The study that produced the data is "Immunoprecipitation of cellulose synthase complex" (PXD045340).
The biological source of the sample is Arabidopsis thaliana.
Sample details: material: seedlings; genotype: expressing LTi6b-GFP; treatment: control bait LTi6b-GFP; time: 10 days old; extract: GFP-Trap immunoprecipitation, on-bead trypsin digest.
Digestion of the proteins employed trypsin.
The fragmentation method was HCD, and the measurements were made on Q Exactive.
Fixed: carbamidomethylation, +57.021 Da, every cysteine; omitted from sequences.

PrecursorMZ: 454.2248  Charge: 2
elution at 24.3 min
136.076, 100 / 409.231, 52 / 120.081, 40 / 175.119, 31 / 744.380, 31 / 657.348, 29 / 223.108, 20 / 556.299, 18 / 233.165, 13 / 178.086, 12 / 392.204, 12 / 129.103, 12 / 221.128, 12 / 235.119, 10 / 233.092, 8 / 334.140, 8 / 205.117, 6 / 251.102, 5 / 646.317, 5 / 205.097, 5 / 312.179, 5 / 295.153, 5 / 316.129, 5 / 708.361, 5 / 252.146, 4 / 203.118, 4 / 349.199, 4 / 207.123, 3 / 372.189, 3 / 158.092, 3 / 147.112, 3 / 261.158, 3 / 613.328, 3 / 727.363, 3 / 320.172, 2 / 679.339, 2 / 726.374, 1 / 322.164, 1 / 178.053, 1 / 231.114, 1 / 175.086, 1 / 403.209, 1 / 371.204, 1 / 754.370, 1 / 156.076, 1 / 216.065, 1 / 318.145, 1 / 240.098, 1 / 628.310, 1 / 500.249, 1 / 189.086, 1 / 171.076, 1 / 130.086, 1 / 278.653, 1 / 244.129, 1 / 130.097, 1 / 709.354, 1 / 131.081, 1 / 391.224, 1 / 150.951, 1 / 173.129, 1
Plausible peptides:
1) YSTFPHR 99%
PTMs: none
Theoretical neutral mass: 906.4348 Da
Mass error: +0.3 ppm
Matched intensity: 76%
Bond coverage: 6 of 6
Neutral mass: 906.435 Da
Order not fixed by the main ion series: none
Annotated peaks:
136.076, 100 imm Y / 409.231, 52 y3 / 120.081, 40 imm F / 175.119, 31 y1 / 744.380, 31 y6 / 657.348, 29 y5 / 223.108, 20 a2 / 556.299, 18 y4 / 233.165, 13 n/a / 178.086, 12 n/a / 392.204, 12 y3-NH3 / 129.103, 12 n/a / 221.128, 12 n/a / 235.119, 10 int(PH) / 233.092, 8 b2-H2O / 334.140, 8 b3-H2O / 205.117, 6 n/a / 251.102, 5 b2 / 646.317, 5 n/a / 205.097, 5 n/a / 312.179, 5 y2 / 295.153, 5 y2-NH3 / 316.129, 5 n/a / 708.361, 5 n/a / 252.146, 4 n/a / 203.118, 4 n/a / 349.199, 4 n/a / 207.123, 3 int(PH-CO) / 372.189, 3 n/a / 158.092, 3 y1-NH3 / 147.112, 3 n/a / 261.158, 3 n/a / 613.328, 3 n/a / 727.363, 3 n/a / 320.172, 2 y5-H2O++ / 679.339, 2 n/a / 726.374, 1 y6-H2O / 322.164, 1 n/a / 178.053, 1 n/a / 231.114, 1 n/a / 175.086, 1 n/a / 403.209, 1 n/a / 371.204, 1 n/a / 754.370, 1 n/a / 156.076, 1 n/a / 216.065, 1 n/a / 318.145, 1 n/a / 240.098, 1 n/a / 628.310, 1 n/a / 500.249, 1 n/a / 189.086, 1 int(ST) / 171.076, 1 int(ST-H2O) / 130.086, 1 n/a / 278.653, 1 y4++ / 244.129, 1 n/a / 130.097, 1 n/a / 709.354, 1 n/a / 131.081, 1 n/a / 391.224, 1 y3-H2O / 150.951, 1 n/a / 173.129, 1 n/a